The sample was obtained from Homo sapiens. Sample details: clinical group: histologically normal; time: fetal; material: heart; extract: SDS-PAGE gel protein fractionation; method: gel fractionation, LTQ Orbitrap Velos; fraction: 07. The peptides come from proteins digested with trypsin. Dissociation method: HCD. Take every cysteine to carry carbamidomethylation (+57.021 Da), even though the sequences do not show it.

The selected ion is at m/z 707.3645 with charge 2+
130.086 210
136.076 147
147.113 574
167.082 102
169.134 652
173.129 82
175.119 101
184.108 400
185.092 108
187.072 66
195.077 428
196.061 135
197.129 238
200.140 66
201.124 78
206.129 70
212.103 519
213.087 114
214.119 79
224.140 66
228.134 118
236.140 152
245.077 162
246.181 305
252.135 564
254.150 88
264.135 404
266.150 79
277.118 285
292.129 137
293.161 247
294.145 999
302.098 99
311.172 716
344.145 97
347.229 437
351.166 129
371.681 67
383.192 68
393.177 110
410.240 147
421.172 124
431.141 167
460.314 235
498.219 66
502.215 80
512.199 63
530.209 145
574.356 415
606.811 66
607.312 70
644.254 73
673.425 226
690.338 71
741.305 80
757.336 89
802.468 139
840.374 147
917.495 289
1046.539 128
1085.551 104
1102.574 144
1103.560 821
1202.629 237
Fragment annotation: y1 +K at 147.113, y2 +V at 246.181, y3 +T at 347.229, y4 +L at 460.314, y5 +N at 574.356, y6 +V at 673.425, y7 +Q[Deamidated] at 802.468, y8 +D at 917.495, y9 +E at 1046.539, y10 +G at 1103.560, y11 +V at 1202.629, b2 +NP at 212.103, b3 +V at 311.172, b7 at 741.305, b8 +V at 840.374, y1-NH3 at 130.086, y10-H2O at 1085.551, b2-NH3 at 195.077, b3-H2O at 293.161, b3-NH3 at 294.145, b4-NH3 at 351.166, a2 at 184.108, PV-CO internal at 169.134, TV-CO internal at 173.129, GE internal at 187.072, PV internal at 197.129, NL-CO internal at 200.140, TV internal at 201.124, VN internal at 214.119, NL internal at 228.134, ED internal at 245.077, PVG internal at 254.150, GED internal at 302.098, DQ[Deamidated]V internal at 344.145, PVGE internal at 383.192, GEDQ[Deamidated] internal at 431.141, PVGED internal at 498.219
What it could be:
  NPVGEDQ[Deamidated]VNLTVK (secure)
Mods: deamidation on Q7; Explained intensity: 73%; Bonds covered: 11 of 12; Neutral mass: 1412.714 Da; Order not shown by the fragments: N1-P2